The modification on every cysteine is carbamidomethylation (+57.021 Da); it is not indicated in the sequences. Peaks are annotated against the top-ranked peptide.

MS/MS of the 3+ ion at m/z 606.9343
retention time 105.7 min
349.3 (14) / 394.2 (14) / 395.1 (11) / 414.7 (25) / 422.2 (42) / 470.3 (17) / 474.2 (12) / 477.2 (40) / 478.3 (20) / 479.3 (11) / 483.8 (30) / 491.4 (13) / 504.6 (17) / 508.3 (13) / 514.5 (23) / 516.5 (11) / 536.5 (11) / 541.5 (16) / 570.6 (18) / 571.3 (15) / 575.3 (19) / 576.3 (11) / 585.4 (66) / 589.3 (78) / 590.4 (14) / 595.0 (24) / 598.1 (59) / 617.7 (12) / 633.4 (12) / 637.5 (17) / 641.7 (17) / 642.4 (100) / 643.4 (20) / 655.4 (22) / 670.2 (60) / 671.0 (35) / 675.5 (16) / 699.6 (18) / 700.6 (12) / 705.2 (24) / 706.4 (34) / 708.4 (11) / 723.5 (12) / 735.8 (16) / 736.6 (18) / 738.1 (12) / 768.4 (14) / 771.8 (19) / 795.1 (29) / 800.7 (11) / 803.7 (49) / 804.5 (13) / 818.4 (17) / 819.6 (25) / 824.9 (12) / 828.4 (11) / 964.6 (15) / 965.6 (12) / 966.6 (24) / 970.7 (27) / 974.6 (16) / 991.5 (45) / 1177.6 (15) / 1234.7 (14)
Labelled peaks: y3 422.2; b4 470.3; y8^2+ 536.5; y4 585.4; b9^2+ 589.3; b5 633.4; y5 642.4; y5 iso1 643.4; y10^2+ 675.5; b11^2+ 699.6; y11^2+ 768.4; y12^2+ 803.7; y6 828.4; b8 991.5; b9 1177.6; b10 1234.7
Call: VLAWYDNEWGYSCR
Probability: 99%
Modifications: only the fixed ones
Calculated monoisotopic mass: 1817.7832 Da
Precursor mass error: -1.1 ppm
Cleavages seen: 9 of 13
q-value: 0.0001
Neutral mass: 1817.781 Da
Residues whose order the peaks leave open: V1-L2, N7-E8, S12-R14

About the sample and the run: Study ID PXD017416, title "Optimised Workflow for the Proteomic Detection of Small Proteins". Taxon: Bacillus subtilis subsp. subtilis str. 168. Experimental condition: strain: 168 trp+; material: cells; extract: trypsin digest; method: LTQ Orbitrap Elite, CID. Digestion of the proteins employed trypsin. Fragmentation was carried out by CID. Low-resolution MS/MS; allow 0.5 m/z on fragment masses.